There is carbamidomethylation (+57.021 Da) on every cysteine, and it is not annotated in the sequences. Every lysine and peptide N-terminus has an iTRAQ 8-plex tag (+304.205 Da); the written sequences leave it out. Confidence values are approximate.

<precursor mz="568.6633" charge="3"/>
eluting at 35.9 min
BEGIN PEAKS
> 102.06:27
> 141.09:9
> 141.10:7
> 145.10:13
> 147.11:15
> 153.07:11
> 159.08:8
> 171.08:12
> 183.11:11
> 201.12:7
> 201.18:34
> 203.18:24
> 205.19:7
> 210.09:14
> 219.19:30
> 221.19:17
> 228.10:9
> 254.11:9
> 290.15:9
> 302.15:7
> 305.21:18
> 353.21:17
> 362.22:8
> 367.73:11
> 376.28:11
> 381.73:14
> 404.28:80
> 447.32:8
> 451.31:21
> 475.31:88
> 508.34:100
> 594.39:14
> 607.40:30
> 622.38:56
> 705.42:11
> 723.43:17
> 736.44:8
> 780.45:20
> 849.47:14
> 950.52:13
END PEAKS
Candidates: {"VAFTGSTEVGK": 0.99}
PTMs: only the fixed ones | Calculated mass: 1702.9715 Da | Explained intensity: 65% | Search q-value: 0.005 | Order taken from the database: S6-T7
Fragment ions:
508.34: y2
475.31: b2
404.28: b1
622.38: b3
607.40: y3
102.06: imm(E)
451.31: y1
780.45: b5
305.21: intact tag
723.43: b4
849.47: b6-H2O
594.39: a3
950.52: b7-H2O
376.28: a1
705.42: b4-H2O
736.44: y4
159.08: internal-TG
447.32: a2

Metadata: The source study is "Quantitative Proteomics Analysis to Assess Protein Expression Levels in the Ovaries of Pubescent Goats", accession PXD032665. The analysed material came from Capra hircus. Digestion enzyme: trypsin. Which instrument? Q Exactive HF.